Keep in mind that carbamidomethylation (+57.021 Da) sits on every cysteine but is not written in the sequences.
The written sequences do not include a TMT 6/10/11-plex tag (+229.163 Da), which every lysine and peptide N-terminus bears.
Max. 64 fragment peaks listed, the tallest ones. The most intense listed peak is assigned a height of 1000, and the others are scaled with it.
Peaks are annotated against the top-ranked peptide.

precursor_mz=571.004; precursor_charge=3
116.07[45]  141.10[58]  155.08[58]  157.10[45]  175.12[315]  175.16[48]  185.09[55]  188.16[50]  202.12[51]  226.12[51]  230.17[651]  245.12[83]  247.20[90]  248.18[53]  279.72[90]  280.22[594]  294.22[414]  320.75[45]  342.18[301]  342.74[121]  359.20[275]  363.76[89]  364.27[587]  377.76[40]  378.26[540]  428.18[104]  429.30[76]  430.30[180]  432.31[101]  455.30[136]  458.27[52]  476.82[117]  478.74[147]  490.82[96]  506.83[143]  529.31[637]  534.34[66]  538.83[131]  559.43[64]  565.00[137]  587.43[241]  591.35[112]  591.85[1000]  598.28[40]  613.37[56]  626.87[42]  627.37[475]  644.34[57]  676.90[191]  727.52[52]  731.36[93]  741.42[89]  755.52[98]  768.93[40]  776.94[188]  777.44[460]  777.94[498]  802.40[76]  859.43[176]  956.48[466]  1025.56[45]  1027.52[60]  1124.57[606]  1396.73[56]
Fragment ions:
mz,ion
175.12,y1 +R
359.20,y3 +PS
458.27,y4 +V
529.31,y5 +A
644.34,y6 +D
731.36,y7 +S
802.40,y8 +A
859.43,y9 +G
956.48,y10 +P
478.74,y10(2+)
1027.52,y11 +A
1124.57,y12 +P
587.43,b1 +K
294.22,b1(2+)
342.74,b2(2+) +P
755.52,b3 +A
378.26,b3(2+)
455.30,b5(2+) +PG
490.82,b6(2+) +A
534.34,b7(2+) +S
591.85,b8(2+) +D
627.37,b9(2+) +A
676.90,b10(2+) +V
245.12,y2-NH3
342.18,y3-NH3
559.43,a1
727.52,a3
565.00,parent-H2O(3+)
155.08,int(PG)
157.10,int(PS-CO)
185.09,int(PS)
226.12,int(APG)
428.18,int(PGASD)
230.17,whole tag
Peptide call: KPAPGASDAVPSR
Confidence: 0.99
Competing matches: none
Modified residues: only the fixed ones; Formula: C69[13C]8H129N19[15N]2O22; Explained intensity: 65%; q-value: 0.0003; From protein: Elongation factor for RNA polymerase II (ELL, Q5ZLS5); Position in protein: 164-176; Residues whose order the peaks leave open: P11-S12

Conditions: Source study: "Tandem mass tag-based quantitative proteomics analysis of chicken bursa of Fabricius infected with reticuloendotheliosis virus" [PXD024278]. The sample was taken from Gallus gallus. Digestion enzyme: trypsin. Run on Q Exactive Plus, fragmented with HCD.